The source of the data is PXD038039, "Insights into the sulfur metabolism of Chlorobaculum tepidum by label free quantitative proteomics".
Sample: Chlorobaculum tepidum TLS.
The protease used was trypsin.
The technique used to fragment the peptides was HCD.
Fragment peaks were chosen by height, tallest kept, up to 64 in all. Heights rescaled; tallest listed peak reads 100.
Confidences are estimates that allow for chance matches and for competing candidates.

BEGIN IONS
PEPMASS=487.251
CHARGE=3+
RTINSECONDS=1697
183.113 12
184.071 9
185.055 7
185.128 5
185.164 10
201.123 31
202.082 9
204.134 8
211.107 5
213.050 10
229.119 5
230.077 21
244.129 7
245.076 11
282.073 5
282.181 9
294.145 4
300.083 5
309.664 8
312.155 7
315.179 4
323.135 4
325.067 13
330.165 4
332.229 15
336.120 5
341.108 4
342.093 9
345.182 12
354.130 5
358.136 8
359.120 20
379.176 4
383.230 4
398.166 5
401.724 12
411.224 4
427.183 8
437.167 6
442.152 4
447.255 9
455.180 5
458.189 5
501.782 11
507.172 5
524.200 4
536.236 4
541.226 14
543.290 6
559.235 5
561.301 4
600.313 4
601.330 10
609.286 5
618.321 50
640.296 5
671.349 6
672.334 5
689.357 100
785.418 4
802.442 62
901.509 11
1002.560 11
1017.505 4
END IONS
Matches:
1. NDEVTVIAGNDKGK (prob. 99%)
Modified residues: none; Monoisotopic mass: 1458.7314 Da; Bond coverage: 11 of 13; Protein: Large ribosomal subunit protein uL24 (rplX, Q8KAI3); Residues: 15-28; Organism: Chlorobaculum tepidum; Observed mass: 1458.731 Da
Peaks accounted for:
m/z 689.357: y7+
m/z 802.442: y8+
m/z 618.321: y6+
m/z 201.123: VT internal
m/z 230.077: b2+
m/z 359.120: b3+
m/z 332.229: y3+
m/z 541.226: b5-H2O+
m/z 183.113: VT-H2O internal
m/z 345.182: y7++
m/z 401.724: y8++
m/z 245.076: DE internal
m/z 1002.560: y10+
m/z 501.782: y10++
m/z 901.509: y9+
m/z 213.050: b2-NH3+
m/z 202.082: a2+
m/z 342.093: b3-NH3+
m/z 447.255: y4+
m/z 358.136: AGND internal
m/z 204.134: y2+
m/z 309.664: y6++
m/z 312.155: EVT-H2O internal
m/z 244.129: DK internal
m/z 671.349: y7-H2O+
m/z 543.290: y5-H2O+
m/z 672.334: y7-NH3+
m/z 559.235: b5+
m/z 640.296: b6-H2O+
m/z 458.189: b4+
m/z 185.128: IA internal
m/z 211.107: EV-H2O internal
m/z 229.119: EV internal
m/z 561.301: y5+
m/z 785.418: y8-NH3+
m/z 600.313: y6-H2O+
m/z 330.165: EVT internal
m/z 341.108: b3-H2O+